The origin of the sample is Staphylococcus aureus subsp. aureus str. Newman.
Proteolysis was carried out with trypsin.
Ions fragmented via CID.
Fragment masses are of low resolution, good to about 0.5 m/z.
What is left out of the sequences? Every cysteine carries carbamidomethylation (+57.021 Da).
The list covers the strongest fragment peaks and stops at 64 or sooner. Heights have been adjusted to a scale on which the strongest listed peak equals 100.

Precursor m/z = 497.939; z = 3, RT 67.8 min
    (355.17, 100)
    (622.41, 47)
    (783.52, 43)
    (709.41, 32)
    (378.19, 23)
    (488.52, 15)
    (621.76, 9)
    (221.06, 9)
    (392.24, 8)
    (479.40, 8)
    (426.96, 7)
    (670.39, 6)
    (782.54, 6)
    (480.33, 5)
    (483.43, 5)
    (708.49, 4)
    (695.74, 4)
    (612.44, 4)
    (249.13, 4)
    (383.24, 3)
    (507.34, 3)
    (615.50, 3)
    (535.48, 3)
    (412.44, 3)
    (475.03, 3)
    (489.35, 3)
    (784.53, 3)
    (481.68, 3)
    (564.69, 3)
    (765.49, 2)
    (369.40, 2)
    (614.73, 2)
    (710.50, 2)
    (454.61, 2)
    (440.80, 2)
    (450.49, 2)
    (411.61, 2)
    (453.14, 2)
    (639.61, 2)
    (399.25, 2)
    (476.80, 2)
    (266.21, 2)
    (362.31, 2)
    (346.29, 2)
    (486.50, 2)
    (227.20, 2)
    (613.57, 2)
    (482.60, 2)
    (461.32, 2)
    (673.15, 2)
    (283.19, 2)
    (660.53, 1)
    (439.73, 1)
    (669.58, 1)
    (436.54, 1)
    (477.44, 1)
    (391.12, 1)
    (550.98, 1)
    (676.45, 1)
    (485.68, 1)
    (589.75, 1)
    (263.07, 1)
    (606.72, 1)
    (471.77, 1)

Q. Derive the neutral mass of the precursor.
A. 1490.795 Da, where the mass equals 3 times (m/z − 1.00728).

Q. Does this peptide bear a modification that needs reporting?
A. Yes, a heavy SILAC label on K4 and a heavy SILAC label on K13.

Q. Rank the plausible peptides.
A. TFDK[Label:13C(6)15N(2)]LGIPEAEQK[Label:13C(6)15N(2)]
Reliability: firm
Also possible: -

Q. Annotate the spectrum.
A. a2 = 221.06 | b2 = 249.13 | y6(2+) = 355.17 | b7(2+) = 392.24 | y5 = 612.44 | y5 iso1 = 613.57 | y11(2+) = 622.41 | b6 = 670.39 | y6 = 709.41 | y6 iso1 = 710.50 | b7-H2O = 765.49 | b7 = 783.52 | b7 iso1 = 784.53

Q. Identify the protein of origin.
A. Iron-sulfur cluster assembly SufBD family protein SAV0846 (SAV0846, Q99VF9), residues 102 to 114.

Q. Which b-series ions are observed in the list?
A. b2, b6 and b7.

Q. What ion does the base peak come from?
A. m/z 355.17 corresponds to y6(2+), i.e. the last 6 residues (PEAEQK), charge 2+.

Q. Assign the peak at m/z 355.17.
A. The peak at m/z 355.17 is the ion y6(2+), which here means the last 6 residues (PEAEQK), charge 2+.